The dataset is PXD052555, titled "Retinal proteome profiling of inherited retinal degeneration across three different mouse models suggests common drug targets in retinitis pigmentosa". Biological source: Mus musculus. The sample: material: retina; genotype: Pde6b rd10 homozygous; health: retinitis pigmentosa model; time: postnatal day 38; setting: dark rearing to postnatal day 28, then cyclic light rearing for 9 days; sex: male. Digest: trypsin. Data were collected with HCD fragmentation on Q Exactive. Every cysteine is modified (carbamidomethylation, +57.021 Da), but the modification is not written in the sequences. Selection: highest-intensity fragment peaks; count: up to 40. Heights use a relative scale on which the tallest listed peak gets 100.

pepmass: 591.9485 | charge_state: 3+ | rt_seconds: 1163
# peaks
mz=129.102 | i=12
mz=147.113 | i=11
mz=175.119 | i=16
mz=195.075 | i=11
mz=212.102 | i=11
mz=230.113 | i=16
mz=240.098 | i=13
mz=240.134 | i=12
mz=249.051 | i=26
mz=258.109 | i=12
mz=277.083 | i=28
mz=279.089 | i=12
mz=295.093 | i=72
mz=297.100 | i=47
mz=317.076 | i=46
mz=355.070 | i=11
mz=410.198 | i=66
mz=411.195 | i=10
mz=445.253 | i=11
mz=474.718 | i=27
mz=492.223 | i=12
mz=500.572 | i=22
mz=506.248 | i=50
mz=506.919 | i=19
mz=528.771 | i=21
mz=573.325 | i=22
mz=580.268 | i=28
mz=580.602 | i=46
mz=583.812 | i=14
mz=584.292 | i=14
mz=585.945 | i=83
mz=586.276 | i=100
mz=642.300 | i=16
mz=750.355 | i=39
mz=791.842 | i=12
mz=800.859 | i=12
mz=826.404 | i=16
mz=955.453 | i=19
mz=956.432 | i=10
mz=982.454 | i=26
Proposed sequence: QEPVRSEEGRDMANR
Certainty: 90%
Runners-up: none
Theoretical neutral mass: 1772.8224 Da
Error: +0.7 ppm
Intensity explained: 46%
Bond coverage: 5 of 14
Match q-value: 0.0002
From protein: Rho-related GTP-binding protein RhoC (Rhoc, Q62159)
Residues: 136-150
Residues whose order the peaks leave open: Q1-E2, P3-E7, G9-D11, M12-N14
Fragment assignments:
| m/z | ion |
|---|---|
| 175.119 | y1+ |
| 230.113 | a2+ |
| 240.098 | b2-H2O+ |
| 258.109 | b2+ |
| 410.198 | y7++ |
| 474.718 | y8++ |
| 506.248 | y13+++ |
| 585.945 | p-H2O+++ |
| 586.276 | p-NH3+++ |
| 642.300 | b11++ |
| 750.355 | y13-NH3++ |
| 791.842 | b14-NH3++ |
| 826.404 | b7+ |
| 955.453 | b8+ |